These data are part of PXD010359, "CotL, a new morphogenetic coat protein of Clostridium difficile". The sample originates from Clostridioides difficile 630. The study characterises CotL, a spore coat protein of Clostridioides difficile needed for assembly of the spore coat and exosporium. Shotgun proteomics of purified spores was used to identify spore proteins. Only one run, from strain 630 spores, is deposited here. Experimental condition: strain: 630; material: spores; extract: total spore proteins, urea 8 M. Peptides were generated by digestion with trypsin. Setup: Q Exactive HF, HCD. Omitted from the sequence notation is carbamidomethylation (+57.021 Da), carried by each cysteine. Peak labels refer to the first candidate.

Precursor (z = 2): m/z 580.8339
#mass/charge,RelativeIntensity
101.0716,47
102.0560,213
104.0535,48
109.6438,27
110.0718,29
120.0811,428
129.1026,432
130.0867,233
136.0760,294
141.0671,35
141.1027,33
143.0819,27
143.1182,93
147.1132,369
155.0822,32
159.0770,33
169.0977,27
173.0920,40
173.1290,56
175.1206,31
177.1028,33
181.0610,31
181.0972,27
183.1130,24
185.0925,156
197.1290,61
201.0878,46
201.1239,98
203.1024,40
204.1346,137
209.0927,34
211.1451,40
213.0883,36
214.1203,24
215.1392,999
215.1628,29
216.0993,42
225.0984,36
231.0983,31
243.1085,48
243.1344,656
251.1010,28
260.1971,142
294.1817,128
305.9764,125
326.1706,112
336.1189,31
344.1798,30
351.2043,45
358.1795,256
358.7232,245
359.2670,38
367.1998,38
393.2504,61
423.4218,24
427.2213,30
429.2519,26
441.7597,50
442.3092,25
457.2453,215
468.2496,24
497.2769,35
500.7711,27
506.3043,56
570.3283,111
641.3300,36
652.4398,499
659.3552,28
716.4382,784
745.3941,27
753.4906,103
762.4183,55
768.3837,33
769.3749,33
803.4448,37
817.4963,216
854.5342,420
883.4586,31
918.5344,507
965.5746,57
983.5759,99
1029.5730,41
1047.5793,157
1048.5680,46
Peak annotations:
147.11 y1 +K
260.20 y2 +I
359.27 y3 +V
506.30 y4 +M[Oxidation]
716.44 y6 +PL
358.72 y6 2+
918.53 y8 +TT
1047.58 y9 +E
243.13 b2 +IE
344.18 b3 +T
129.10 y1-H2O
130.09 y1-NH3
652.44 y6-CH4SO
753.49 y7-CH4SO
854.53 y8-CH4SO
983.58 y9-CH4SO
1029.57 y9-H2O
326.17 b3-H2O
427.22 b4-H2O
883.46 b8-H2O
215.14 a2
185.09 TT-H2O internal
203.10 TT internal
211.15 PL internal
213.09 ET-H2O internal
231.10 ET internal
358.18 PLM[Oxidation] internal
457.25 PLM[Oxidation]V internal
102.06 immonium E
104.05 immonium M
Top candidate: IETTPLM[Oxidation]VIK 99%
Formula: C52H93N11O16S
Mass error: +0.9 ppm
Explained intensity: 68%
Bond coverage: 8 of 9
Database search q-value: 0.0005
Protein match: Transcriptional repressor NrdR (nrdR, Q182X3)
Location: 43-52
Neutral mass: 1159.653 Da
Order not shown by the fragments: P5-L6